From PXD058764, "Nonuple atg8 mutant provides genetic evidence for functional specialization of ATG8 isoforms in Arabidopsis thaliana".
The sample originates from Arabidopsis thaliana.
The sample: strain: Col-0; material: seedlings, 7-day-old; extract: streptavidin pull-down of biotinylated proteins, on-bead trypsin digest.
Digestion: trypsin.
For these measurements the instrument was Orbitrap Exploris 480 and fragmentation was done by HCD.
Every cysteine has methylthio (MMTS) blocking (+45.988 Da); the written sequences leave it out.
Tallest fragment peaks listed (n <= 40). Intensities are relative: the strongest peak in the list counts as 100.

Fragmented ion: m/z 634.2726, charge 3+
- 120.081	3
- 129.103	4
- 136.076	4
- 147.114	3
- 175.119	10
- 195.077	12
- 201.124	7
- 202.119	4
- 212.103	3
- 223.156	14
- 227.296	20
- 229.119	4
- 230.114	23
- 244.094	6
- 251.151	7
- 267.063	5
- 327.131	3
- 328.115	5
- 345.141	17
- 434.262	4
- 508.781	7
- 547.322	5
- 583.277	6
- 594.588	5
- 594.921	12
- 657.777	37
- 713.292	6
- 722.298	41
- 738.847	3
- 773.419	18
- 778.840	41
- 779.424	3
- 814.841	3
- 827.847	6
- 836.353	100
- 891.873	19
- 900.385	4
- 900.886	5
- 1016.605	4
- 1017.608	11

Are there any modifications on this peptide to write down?
No modification to report.

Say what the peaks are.
175.119: y1+ +R | 547.322: y5+ | 773.419: y7+ +PE | 508.781: y9++ +SR | 583.277: y10++ +C | 657.777: y11++ +C | 722.298: y12++ +E | 778.840: y13++ +L | 836.353: y14++ +D | 900.385: y15++ +Q | 230.114: b2+ +TQ | 345.141: b3+ +D | 713.292: y12-H2O++ | 827.847: y14-NH3++ | 891.873: y15-NH3++ | 212.103: b2-H2O+ | 327.131: b3-H2O+ | 328.115: b3-NH3+ | 202.119: a2+ | 201.124: internal TV | 229.119: internal DL | 244.094: internal QD | 900.886: y15++ M+1

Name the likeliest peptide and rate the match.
{"TQDLECCSRPETVATR": "secure, 99%"}

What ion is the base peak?
The identity of the m/z 836.353 peak is y14++: the last 14 residues (DLECCSRPETVATR), charge 2+.

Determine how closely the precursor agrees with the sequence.
Theoretical m/z 634.2722; mass error +0.7 ppm.

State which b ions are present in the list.
b2 and b3.